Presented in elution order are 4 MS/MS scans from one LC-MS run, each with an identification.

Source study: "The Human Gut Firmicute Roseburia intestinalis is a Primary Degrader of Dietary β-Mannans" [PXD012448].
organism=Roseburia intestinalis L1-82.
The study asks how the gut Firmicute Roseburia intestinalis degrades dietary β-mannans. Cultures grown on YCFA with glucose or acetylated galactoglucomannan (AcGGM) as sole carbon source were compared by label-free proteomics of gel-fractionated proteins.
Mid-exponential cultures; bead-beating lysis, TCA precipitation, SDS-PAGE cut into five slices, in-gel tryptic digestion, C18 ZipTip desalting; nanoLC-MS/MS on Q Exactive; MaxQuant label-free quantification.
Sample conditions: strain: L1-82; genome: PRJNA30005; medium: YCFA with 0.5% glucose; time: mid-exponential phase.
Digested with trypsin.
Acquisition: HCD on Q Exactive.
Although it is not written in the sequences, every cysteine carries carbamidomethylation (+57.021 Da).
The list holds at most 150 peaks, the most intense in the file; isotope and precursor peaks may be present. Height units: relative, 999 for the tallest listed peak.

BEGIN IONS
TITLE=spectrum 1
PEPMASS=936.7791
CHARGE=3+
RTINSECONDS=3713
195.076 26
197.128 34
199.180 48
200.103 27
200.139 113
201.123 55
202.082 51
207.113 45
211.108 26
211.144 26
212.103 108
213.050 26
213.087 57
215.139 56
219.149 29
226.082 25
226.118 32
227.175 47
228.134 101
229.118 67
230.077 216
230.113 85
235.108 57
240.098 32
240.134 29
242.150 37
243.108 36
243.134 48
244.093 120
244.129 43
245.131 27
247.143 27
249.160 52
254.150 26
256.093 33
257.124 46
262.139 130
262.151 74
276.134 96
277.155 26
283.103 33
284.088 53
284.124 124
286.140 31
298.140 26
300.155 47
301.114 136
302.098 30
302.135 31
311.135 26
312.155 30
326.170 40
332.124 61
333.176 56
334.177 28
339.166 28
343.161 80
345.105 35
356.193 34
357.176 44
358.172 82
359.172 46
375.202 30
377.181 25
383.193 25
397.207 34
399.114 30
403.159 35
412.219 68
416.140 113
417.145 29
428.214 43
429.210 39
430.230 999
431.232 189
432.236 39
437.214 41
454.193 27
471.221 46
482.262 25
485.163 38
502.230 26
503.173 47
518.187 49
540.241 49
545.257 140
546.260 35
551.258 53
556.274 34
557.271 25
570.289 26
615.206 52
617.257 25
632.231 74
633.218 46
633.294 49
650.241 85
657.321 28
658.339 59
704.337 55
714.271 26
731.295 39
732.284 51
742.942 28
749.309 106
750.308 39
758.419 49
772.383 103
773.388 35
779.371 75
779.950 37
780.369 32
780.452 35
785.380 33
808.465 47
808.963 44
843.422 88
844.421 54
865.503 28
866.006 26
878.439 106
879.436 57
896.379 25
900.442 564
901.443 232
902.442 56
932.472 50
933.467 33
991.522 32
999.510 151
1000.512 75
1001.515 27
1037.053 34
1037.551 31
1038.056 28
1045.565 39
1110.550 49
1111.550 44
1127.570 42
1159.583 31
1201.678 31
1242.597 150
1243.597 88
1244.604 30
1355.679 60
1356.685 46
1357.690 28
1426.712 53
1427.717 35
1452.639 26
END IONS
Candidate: NDADSFVFQTQQALDQVGANLDPADK at M+1, probability 0.95
Backbone bonds with an ion: 20 of 25
Residues the ladder does not order: N1-D2, Q9-Q12, D25-K26
Annotation:
430.23,y4
900.44,y9
901.44,y9 iso1
230.08,b2
431.23,y4 iso1
999.51,y10
1242.60,y12
545.26,y5
301.11,b3
262.14,y2
284.12,int DPA
244.09,int DQ
200.14,int QV-CO
416.14,b4
212.10,int QT-H2O
749.31,b7
772.38,y7
228.13,int QV
276.13,int FQ
843.42,y8
1243.60,y12 iso1
230.11,int QT
650.24,b6
358.17,int QTQ
343.16,int DQV
1000.51,y10 iso1
632.23,b6-H2O
412.22,y4-H2O
229.12,int LD
1355.68,y13
658.34,y6
235.11,int SF
213.09,int DP
333.18,y3
902.44,y9 iso2
201.12,int LD-CO
844.42,y8 iso1
1426.71,y14
284.09,b3-NH3
202.08,a2
732.28,b7-NH3
1110.55,y11-NH3
300.16,int ALD
503.17,b5
633.22,b6-NH3
257.12,int QQ
359.17,int FQT-H2O
1356.69,y13 iso1
207.11,int SF-CO
1111.55,y11-NH3 iso1
357.18,int LDQ
244.13,y2-H2O
428.21,int QALD
1127.57,y11
326.17,int LDP
429.21,int TQQA
432.24,y4 iso2
731.30,b7-H2O
750.31,b7 iso1
485.16,b5-H2O
243.11,int GAN
1427.72,y14 iso1
773.39,y7 iso1
546.26,y5 iso1
356.19,int QVGA
397.21,int LDPA
283.10,b3-H2O
1244.60,y12 iso2
399.11,b4-NH3
302.10,int DAD
375.20,int VFQ
219.15,int FV-CO
417.15,b4 iso1
334.18,int SFV
1357.69,y13 iso2
1001.52,y10 iso2
247.14,int FV
200.10,int QA
213.05,b2-NH3
1452.64,b13
896.38,b8
377.18,int FQT

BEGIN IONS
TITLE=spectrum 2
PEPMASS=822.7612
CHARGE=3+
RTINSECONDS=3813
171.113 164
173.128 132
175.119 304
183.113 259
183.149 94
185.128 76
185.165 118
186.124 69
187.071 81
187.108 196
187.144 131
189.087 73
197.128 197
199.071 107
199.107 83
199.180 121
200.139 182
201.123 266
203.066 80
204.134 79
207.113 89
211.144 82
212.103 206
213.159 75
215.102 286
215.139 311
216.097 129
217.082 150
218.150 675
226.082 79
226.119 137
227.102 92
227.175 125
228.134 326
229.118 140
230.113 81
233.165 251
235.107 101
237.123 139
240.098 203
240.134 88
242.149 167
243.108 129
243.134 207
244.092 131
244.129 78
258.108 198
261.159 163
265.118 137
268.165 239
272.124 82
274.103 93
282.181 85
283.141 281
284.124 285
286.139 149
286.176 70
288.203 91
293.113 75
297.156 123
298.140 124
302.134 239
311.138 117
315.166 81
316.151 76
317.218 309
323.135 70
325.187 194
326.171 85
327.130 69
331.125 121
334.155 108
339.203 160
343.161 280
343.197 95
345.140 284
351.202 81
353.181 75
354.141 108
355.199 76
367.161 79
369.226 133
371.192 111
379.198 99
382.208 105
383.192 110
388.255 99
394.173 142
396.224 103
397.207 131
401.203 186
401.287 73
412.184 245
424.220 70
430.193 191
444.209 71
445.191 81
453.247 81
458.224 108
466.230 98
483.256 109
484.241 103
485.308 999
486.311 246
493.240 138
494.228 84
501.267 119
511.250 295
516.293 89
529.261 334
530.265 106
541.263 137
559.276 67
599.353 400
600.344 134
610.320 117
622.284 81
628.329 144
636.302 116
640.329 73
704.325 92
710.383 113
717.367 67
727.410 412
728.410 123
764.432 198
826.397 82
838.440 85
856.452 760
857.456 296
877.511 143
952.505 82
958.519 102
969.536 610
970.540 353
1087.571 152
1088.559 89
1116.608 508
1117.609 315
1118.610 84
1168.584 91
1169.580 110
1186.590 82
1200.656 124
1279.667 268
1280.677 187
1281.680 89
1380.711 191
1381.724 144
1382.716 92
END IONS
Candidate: GAVDSVVSEQLTYFLEQNPAVAK at M+1, probability 0.99
Backbone bonds with an ion: 16 of 22
Residues the ladder does not order: G1-V3, S8-L11, A22-K23
Annotation:
485.31,y5
856.45,y8
218.15,y2
969.54,y9
1116.61,y10
727.41,y7
599.35,y6
970.54,y9 iso1
529.26,b6
228.13,b3
1117.61,y10 iso1
215.14,int LT
317.22,y3
857.46,y8 iso1
511.25,b6-H2O
215.10,int VD
284.12,int VDS-H2O
345.14,int SEQ
283.14,int NPA
343.16,b4
1279.67,y11
201.12,y2-NH3
233.17,int FL-CO
486.31,y5 iso1
412.18,b5-H2O
302.13,int VDS
268.17,int PAV
243.13,int LE
212.10,int NP
240.10,int EQ-H2O
258.11,int EQ
197.13,int LT-H2O
187.11,int SV
325.19,int QLT-H2O
1380.71,y12
430.19,b5
1280.68,y11 iso1
401.20,int VDSV
200.14,a3
242.15,int QL
171.11,int AV
261.16,int FL
339.20,int PAVA
217.08,int SE
286.14,int AVD
1381.72,y12 iso1
628.33,b7
237.12,int TY-CO
265.12,int TY
187.14,int LT-CO
243.11,int QN
298.14,int VSE-H2O
728.41,y7 iso1
501.27,a6
311.14,int YF
610.32,b7-H2O
710.38,y7-NH3
371.19,int EQL
1169.58,b12-H2O iso1
458.22,int SEQL
199.07,int SE-H2O
530.27,b6 iso1
382.21,int NPAV
388.26,y4
343.20,int QLT
1382.72,y12 iso2
1168.58,b12-H2O
1281.68,y11 iso2
838.44,y8-H2O
1118.61,y10 iso2
1186.59,b12
952.51,y9-NH3
826.40,b9-H2O
315.17,a4
230.11,int EQ-CO
203.07,int DS
316.15,int VSE
353.18,int EQL-H2O
189.09,int SE-CO
444.21,int VSEQ
286.18,int SVV
424.22,int YFL
327.13,int SEQ-H2O

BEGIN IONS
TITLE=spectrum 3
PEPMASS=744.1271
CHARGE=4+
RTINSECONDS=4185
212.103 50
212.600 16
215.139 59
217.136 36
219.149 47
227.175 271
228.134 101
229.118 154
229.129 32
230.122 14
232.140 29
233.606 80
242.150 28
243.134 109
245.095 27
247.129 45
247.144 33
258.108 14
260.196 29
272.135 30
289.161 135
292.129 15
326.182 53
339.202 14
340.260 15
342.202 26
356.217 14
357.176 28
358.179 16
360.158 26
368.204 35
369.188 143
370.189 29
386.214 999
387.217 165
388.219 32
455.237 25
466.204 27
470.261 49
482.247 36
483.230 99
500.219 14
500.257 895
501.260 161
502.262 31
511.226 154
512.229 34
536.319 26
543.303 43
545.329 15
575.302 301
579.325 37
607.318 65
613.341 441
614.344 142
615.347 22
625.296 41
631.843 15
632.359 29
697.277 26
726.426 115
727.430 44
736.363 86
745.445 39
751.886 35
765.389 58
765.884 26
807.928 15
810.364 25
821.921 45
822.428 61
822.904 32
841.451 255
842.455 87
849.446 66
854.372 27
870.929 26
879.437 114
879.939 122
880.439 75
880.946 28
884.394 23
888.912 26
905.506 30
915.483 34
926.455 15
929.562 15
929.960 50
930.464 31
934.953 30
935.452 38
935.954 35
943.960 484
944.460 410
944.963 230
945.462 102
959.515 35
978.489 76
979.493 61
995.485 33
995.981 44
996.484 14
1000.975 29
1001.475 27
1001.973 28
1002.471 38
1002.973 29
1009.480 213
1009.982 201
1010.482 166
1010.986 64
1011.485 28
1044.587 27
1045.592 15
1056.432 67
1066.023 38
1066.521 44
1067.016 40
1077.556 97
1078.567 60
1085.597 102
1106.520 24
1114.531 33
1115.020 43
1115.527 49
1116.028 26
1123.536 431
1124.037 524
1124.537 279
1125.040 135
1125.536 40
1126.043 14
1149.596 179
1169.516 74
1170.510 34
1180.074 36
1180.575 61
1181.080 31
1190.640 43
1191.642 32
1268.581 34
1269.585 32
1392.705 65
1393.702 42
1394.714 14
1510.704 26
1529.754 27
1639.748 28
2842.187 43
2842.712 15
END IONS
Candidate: IELNHELEVLSDHLDEMIDLLNPGGR at M+2, probability 0.99
Backbone bonds with an ion: 22 of 25
Residues the ladder does not order: I1-E2, S11-D12, G25-R26
Annotation:
386.21,y4
500.26,y5
1124.04,b19++ iso1
943.96,b16++
613.34,y6
1123.54,b19++
944.46,b16++ iso1
1124.54,b19++ iso2
227.18,int LL
841.45,y8
944.96,b16++ iso2
1009.48,b17++
1009.98,b17++ iso1
1010.48,b17++ iso2
387.22,y4 iso1
501.26,y5 iso1
229.12,int EV
369.19,y4-NH3
614.34,y6 iso1
1125.04,b19++ iso3
289.16,y3
879.94,b15++ iso1
726.43,y7
879.44,b15++
243.13,b2
945.46,b16++ iso3
228.13,int LN
483.23,y5-NH3
1077.56,b9
842.46,y8 iso1
736.36,b6
978.49,b8
880.44,b15++ iso2
849.45,b7
607.32,b5
1392.71,b12
1010.99,b17++ iso3
822.43,b14++ iso1
1180.58,b20++ iso1
979.49,b8 iso1
1078.57,b9 iso1
215.14,a2
765.39,b13++
212.10,int NP
470.26,b4
821.92,b14++
1066.52,b18++ iso1
727.43,y7 iso1
1190.64,b10
1393.70,b12 iso1
1067.02,b18++ iso2
1066.02,b18++
935.45,b16-NH3++
1002.47,b17-NH3++ iso3
579.33,a5
1180.07,b20++
935.95,b16-NH3++ iso1
368.20,y4-H2O
1114.53,b19-H2O++
1191.64,b10 iso1
388.22,y4 iso2
1181.08,b20++ iso2
502.26,y5 iso2
272.14,y3-NH3
934.95,b16-H2O++
1000.98,b17-NH3++
232.14,y2
370.19,y4-NH3 iso1
880.95,b15++ iso3
1001.97,b17-NH3++ iso2
357.18,int ELN
1529.75,b13
1001.48,b17-NH3++ iso1
360.16,int MID
342.20,int LEV
870.93,b15-NH3++
765.88,b13++ iso1
615.35,y6 iso2
1394.71,b12 iso2
230.12,int EV iso1
356.22,b3

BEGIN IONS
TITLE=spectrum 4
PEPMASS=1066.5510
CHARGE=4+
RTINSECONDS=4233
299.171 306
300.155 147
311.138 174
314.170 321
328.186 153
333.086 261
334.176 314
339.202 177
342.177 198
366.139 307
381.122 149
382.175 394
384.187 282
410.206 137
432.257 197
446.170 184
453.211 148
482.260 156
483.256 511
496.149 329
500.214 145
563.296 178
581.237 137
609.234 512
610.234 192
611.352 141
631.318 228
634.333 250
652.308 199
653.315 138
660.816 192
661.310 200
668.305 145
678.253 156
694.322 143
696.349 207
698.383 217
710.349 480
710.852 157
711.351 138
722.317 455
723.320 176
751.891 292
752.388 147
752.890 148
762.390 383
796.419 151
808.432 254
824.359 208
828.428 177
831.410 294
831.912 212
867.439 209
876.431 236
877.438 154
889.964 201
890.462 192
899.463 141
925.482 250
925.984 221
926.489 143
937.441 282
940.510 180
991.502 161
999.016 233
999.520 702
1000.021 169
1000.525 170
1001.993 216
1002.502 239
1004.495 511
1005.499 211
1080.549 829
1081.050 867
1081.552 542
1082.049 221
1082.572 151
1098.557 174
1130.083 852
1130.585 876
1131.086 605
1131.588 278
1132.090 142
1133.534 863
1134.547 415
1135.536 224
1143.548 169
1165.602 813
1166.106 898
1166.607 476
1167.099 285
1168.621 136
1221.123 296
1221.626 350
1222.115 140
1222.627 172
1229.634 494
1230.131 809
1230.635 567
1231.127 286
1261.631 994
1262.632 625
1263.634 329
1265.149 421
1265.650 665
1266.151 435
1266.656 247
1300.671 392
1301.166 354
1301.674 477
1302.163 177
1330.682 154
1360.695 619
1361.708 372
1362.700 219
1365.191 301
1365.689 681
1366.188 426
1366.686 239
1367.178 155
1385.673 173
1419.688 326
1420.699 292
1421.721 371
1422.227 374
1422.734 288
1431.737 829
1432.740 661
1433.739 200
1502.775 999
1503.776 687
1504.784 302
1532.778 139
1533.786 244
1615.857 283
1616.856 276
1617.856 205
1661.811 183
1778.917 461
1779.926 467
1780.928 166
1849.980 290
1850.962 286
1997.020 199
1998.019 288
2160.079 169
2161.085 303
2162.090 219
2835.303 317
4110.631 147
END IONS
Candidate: IYGCDISKPATNVLEAAQAVYFAYLAAVKEQNGAAMSLGR at M+2, probability 0.99
Backbone bonds with an ion: 28 of 39
Residues the ladder does not order: I1-G3, C4-D5, S7-K8, P9-N12, G33-A34, S37-R40
Annotation:
1502.78,y15
1261.63,y12
1166.11,y22++ iso1
1130.59,y21++ iso1
1081.05,y20++ iso1
1133.53,y11
1130.08,y21++
1080.55,y20++
1431.74,y14
1165.60,y22++
1230.13,y23++ iso1
999.52,y19++ iso1
1503.78,y15 iso1
1365.69,y26++ iso1
1265.65,y24++ iso1
1432.74,y14 iso1
1262.63,y12 iso1
1360.70,y13
1131.09,y21++ iso2
1230.64,y23++ iso2
1081.55,y20++ iso2
609.23,b5
483.26,int PATNV
1004.50,y10
1229.63,y23++
710.35,b13++
1301.67,y25++ iso2
1166.61,y22++ iso2
1779.93,y17 iso1
1778.92,y17
722.32,b6
1266.15,y24++ iso2
1366.19,y26++ iso2
1265.15,y24++
1134.55,y11 iso1
382.18,int YFA
1300.67,y25++
762.39,y8
1422.23,y27++ iso1
1361.71,y13 iso1
1421.72,y27++
1301.17,y25++ iso1
1221.63,y23-NH3++ iso1
496.15,int YGCD
1263.63,y12 iso2
1419.69,b13
314.17,int LEA
334.18,b3
299.17,int QAV
2161.09,y20 iso1
1504.78,a14
1365.19,y26++
1221.12,y23-NH3++
831.41,b15++
1420.70,b13 iso1
751.89,y15++
1422.73,y27++ iso2
1998.02,y19 iso1
1231.13,y23++ iso3
1167.10,y22++ iso3
1615.86,y16
384.19,int PATN
937.44,b8
1131.59,y21++ iso3
1616.86,y16 iso1
333.09,int GCD
808.43,y16++
925.48,y18++
634.33,y6
1266.66,y24++ iso3
1533.79,b14 iso1
1002.50,b19++ iso1
1366.69,y26++ iso3
876.43,y9
999.02,y19++
631.32,y12++
1082.05,y20++ iso3
925.98,y18++ iso1
2162.09,y20 iso2
1001.99,b19++
831.91,b15++ iso1
1005.50,y10 iso1
867.44,y25+++
1617.86,y16 iso2
889.96,y17++
1433.74,y14 iso2
1997.02,y19
652.31,b12-NH3++
342.18,int AAQA
432.26,y4
890.46,y17++ iso1
610.23,b5 iso1
660.82,b12++
446.17,int GCDI
1661.81,b15
563.30,y5
723.32,b6 iso1
311.14,int YF
1000.53,y19++ iso3
1000.02,y19++ iso2
2160.08,y20
1780.93,y17 iso2
710.85,b13++ iso1
877.44,y9 iso1
381.12,int YGC
752.89,y15++ iso2
752.39,y15++ iso1
694.32,a6
926.49,y18++ iso2
1532.78,b14
711.35,b13++ iso2
410.21,int VYF
581.24,a5